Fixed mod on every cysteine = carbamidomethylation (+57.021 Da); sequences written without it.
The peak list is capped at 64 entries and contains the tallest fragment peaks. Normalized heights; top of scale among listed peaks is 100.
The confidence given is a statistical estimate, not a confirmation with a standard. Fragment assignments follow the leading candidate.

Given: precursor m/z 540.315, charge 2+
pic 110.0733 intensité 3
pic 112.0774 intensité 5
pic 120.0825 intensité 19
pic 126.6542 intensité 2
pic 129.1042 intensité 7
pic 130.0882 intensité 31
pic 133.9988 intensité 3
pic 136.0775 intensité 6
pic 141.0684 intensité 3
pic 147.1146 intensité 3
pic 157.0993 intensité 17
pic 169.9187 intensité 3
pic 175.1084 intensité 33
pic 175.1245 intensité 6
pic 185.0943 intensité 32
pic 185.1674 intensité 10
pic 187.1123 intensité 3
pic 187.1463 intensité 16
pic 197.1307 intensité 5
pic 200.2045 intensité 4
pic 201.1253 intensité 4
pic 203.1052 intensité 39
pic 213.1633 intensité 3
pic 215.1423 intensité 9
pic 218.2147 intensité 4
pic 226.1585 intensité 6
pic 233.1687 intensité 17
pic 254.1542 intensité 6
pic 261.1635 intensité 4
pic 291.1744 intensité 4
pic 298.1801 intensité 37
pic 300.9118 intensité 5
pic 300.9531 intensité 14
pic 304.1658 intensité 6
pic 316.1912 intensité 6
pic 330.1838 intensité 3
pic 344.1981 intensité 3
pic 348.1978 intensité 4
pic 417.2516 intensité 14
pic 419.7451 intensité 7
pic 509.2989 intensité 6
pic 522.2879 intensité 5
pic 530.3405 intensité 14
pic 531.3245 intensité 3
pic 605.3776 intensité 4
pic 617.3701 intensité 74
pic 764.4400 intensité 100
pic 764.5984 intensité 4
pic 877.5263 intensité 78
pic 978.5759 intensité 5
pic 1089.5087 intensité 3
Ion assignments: 120.0825 imm(F) | 175.1084 a2 | 185.0943 b2-H2O | 187.1463 int. TL-CO | 197.1307 int. TL-H2O | 201.1253 int. SL | 203.1052 b2 | 215.1423 int. TL | 233.1687 int. LF-CO | 261.1635 int. LF | 298.1801 b3-H2O | 304.1658 y2 | 316.1912 b3 | 330.1838 int. LFS-H2O | 348.1978 int. LFS | 417.2516 y3 | 530.3405 y4 | 617.3701 y5 | 764.4400 y6 | 877.5263 y7 | 978.5759 y8
Match: TTLFSLLER
Confidence: near certain
Modifications: none
Formula: C49H82N12O15
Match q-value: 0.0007
From protein: ABC transporter ATP-binding protein (RAK27_01455, A0AAW9JUJ3)
Protein positions: 381-389
Order not fixed by the main ion series: E8-R9

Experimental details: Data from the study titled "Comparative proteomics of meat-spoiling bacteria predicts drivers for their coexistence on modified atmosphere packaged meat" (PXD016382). Sample details: material: bacterial cells; medium: meat simulation medium; time: exponential growth phase. Proteins were proteolysed with trypsin. Spectra were acquired by HCD fragmentation; the instrument was Q Exactive HF-X.